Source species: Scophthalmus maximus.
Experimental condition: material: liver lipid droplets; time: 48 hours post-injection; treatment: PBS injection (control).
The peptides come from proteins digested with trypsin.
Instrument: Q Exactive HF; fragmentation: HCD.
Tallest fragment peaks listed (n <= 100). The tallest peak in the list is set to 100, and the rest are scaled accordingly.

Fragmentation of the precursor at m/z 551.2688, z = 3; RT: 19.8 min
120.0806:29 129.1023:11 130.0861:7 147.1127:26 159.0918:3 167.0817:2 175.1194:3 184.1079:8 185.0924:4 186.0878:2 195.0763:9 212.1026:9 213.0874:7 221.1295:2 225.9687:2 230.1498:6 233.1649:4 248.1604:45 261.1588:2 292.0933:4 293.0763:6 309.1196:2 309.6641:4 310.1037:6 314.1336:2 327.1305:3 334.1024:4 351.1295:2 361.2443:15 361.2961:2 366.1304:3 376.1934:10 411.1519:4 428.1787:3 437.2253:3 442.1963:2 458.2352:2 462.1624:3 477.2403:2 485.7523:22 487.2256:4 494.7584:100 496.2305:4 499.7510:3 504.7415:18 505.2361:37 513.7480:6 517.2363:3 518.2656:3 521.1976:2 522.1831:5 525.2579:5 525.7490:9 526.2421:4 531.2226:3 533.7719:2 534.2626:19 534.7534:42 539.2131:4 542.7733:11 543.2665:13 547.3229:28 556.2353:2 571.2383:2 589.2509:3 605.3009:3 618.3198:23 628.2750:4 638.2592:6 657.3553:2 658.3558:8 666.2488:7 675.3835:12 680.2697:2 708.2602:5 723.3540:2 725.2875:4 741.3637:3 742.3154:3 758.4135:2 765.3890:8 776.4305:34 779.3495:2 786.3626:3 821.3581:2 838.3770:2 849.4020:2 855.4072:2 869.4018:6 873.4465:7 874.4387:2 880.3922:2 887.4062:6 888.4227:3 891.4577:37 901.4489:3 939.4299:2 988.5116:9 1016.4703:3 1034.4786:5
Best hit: ANLKDDETFIESNR
Chance of being right: 99%
Mods: none; Theoretical neutral mass: 1650.7849 Da; Precursor error: -0.2 ppm; Explained intensity: 17%; Bonds covered: 7 of 13; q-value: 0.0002; Stretches of unproven order: A1-N2, L3-E7, S12-N13
Annotation: 175.1194 = y(1) +R, 376.1934 = y(3) +SN, 505.2361 = y(4) +E, 618.3198 = y(5) +I, 309.6641 = y(5)(2+), 765.3890 = y(6) +F, 186.0878 = b(2) +AN, 786.3626 = b(7), 887.4062 = b(8) +T, 1034.4786 = b(9) +F, 487.2256 = y(4)-H2O, 849.4020 = y(7)-NH3, 869.4018 = b(8)-H2O, 1016.4703 = b(9)-H2O, 120.0806 = F immonium
Probably mixed in: NPDTQWITK, 2+, precursor 551.78. Ions: 147.1127 = y(1), 212.1026 = b(2), 248.1604 = y(2), 327.1305 = b(3), 361.2443 = y(3), 428.1787 = b(4), 547.3229 = y(4), 556.2353 = b(5), 675.3835 = y(5), 742.3154 = b(6), 776.4305 = y(6), 891.4577 = y(7), 988.5116 = y(8)